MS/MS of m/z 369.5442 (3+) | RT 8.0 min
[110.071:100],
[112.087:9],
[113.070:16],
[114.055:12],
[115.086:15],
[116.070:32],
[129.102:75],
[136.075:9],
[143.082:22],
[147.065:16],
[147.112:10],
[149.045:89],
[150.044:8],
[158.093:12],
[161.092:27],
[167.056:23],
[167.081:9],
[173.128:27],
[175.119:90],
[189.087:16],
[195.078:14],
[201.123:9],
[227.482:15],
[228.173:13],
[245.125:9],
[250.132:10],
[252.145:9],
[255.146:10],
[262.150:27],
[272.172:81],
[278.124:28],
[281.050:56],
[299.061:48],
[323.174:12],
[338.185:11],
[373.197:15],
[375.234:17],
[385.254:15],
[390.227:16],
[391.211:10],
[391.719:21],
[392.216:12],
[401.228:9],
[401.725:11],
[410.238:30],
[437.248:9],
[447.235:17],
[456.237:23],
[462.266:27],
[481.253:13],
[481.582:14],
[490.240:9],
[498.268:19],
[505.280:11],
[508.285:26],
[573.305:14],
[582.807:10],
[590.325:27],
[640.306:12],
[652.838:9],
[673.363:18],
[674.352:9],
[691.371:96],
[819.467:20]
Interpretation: STVKTQSISR, near certain, 99%
PTMs: none
Formula: C45H83N15O17
Theoretical neutral mass: 1105.6091 Da
Precursor mass error: +1.5 ppm
Explained intensity: 30%
Bond coverage: 8 of 9
Observed mass: 1105.611 Da
Residues whose order the peaks leave open: S1-T2
Identified fragments:
[110.071:100] ?,
[112.087:9] imm(R-NH3),
[113.070:16] ?,
[114.055:12] ?,
[115.086:15] ?,
[116.070:32] ?,
[129.102:75] ?,
[136.075:9] ?,
[143.082:22] ?,
[147.065:16] ?,
[147.112:10] ?,
[149.045:89] ?,
[150.044:8] ?,
[158.093:12] y1-NH3,
[161.092:27] a2,
[167.056:23] ?,
[167.081:9] ?,
[173.128:27] ?,
[175.119:90] y1,
[189.087:16] b2,
[195.078:14] ?,
[201.123:9] ?,
[227.482:15] ?,
[228.173:13] ?,
[245.125:9] y2-NH3,
[250.132:10] ?,
[252.145:9] ?,
[255.146:10] ?,
[262.150:27] y2,
[272.172:81] ?,
[278.124:28] ?,
[281.050:56] ?,
[299.061:48] ?,
[323.174:12] ?,
[338.185:11] ?,
[373.197:15] ?,
[375.234:17] y3,
[385.254:15] ?,
[390.227:16] ?,
[391.211:10] ?,
[391.719:21] ?,
[392.216:12] ?,
[401.228:9] y7-H2O++,
[401.725:11] y7-NH3++,
[410.238:30] y7++,
[437.248:9] ?,
[447.235:17] ?,
[456.237:23] ?,
[462.266:27] y4,
[481.253:13] ?,
[481.582:14] ?,
[490.240:9] ?,
[498.268:19] ?,
[505.280:11] ?,
[508.285:26] ?,
[573.305:14] ?,
[582.807:10] ?,
[590.325:27] y5,
[640.306:12] ?,
[652.838:9] ?,
[673.363:18] y6-H2O,
[674.352:9] y6-NH3,
[691.371:96] y6,
[819.467:20] y7

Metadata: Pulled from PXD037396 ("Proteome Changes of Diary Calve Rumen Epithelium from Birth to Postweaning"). The sample derives from Bos taurus. Conditions of this sample: strain: Holstein; material: rumen epithelium. The digest was prepared with trypsin. MS instrument: Q Exactive HF | fragmentation: HCD.